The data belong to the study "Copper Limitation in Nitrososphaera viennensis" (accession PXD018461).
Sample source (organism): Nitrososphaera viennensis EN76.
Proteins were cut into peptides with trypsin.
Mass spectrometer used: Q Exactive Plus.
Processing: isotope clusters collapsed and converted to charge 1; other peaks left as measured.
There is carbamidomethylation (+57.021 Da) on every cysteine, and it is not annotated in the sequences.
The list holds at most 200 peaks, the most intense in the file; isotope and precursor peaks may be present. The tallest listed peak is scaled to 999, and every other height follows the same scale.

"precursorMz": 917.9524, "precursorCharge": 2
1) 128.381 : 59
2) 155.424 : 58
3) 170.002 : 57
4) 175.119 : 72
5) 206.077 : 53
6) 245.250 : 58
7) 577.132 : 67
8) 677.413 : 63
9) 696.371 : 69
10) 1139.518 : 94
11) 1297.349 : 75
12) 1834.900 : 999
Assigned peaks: [(175.12, "y(1) +R"), (696.37, "y(6)"), (1139.52, "b(8)"), (1834.90, "precursor")]
ID: RWVYQQYDHEVGVR
Posterior probability: 60%
Precursor neutral mass: 1833.890 Da